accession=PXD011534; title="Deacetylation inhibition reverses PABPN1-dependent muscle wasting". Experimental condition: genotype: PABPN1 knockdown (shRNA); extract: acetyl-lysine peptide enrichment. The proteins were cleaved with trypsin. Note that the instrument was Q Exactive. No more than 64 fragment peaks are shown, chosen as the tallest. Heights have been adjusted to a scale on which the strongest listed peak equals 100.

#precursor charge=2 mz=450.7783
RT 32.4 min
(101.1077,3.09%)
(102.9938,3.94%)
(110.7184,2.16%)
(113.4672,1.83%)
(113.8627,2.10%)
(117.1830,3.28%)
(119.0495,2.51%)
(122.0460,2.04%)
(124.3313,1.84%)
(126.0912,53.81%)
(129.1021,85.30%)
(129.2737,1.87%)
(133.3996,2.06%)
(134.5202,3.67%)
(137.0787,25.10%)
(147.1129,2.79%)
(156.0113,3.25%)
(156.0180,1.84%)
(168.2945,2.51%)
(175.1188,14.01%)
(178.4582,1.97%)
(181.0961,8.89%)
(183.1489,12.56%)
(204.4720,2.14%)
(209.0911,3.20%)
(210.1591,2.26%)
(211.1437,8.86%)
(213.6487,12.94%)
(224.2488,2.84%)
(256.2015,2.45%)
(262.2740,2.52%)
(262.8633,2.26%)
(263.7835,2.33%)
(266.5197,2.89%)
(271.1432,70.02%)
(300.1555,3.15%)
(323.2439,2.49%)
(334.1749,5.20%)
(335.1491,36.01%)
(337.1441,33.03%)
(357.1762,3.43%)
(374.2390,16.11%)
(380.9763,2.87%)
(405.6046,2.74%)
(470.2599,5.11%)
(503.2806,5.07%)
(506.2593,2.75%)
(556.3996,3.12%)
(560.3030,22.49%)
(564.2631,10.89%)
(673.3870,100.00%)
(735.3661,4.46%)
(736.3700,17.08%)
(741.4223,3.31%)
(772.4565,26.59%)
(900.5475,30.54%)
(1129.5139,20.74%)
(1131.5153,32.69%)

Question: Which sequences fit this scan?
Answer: KVLGEK[Acetyl]GK
Match probability: 90%
Competing matches: KVLGEKGK[Acetyl], 10%

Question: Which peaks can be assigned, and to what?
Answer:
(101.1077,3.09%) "a1"
(102.9938,3.94%) "?"
(110.7184,2.16%) "?"
(113.4672,1.83%) "?"
(113.8627,2.10%) "?"
(117.1830,3.28%) "?"
(119.0495,2.51%) "?"
(122.0460,2.04%) "?"
(124.3313,1.84%) "?"
(126.0912,53.81%) "immonium K(ac)-NH3"
(129.1021,85.30%) "y1-H2O"
(129.2737,1.87%) "?"
(133.3996,2.06%) "?"
(134.5202,3.67%) "?"
(137.0787,25.10%) "?"
(147.1129,2.79%) "y1"
(156.0113,3.25%) "?"
(156.0180,1.84%) "?"
(168.2945,2.51%) "?"
(175.1188,14.01%) "?"
(178.4582,1.97%) "?"
(181.0961,8.89%) "?"
(183.1489,12.56%) "?"
(204.4720,2.14%) "?"
(209.0911,3.20%) "?"
(210.1591,2.26%) "b2-H2O"
(211.1437,8.86%) "b2-NH3"
(213.6487,12.94%) "?"
(224.2488,2.84%) "?"
(256.2015,2.45%) "?"
(262.2740,2.52%) "?"
(262.8633,2.26%) "?"
(263.7835,2.33%) "?"
(266.5197,2.89%) "?"
(271.1432,70.02%) "?"
(300.1555,3.15%) "LGE internal"
(323.2439,2.49%) "b3-H2O"
(334.1749,5.20%) "?"
(335.1491,36.01%) "?"
(337.1441,33.03%) "?"
(357.1762,3.43%) "GEK[Acetyl] internal"
(374.2390,16.11%) "y3"
(380.9763,2.87%) "?"
(405.6046,2.74%) "?"
(470.2599,5.11%) "LGEK[Acetyl] internal"
(503.2806,5.07%) "y4"
(506.2593,2.75%) "?"
(556.3996,3.12%) "?"
(560.3030,22.49%) "y5"
(564.2631,10.89%) "?"
(673.3870,100.00%) "y6"
(735.3661,4.46%) "?"
(736.3700,17.08%) "?"
(741.4223,3.31%) "?"
(772.4565,26.59%) "y7"
(900.5475,30.54%) "prec"
(1129.5139,20.74%) "?"
(1131.5153,32.69%) "?"

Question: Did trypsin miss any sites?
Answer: n = 1; after K1.

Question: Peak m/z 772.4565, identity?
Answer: The ion y7 accounts for m/z 772.4565: the last 7 residues (VLGEKGK), charge 1+.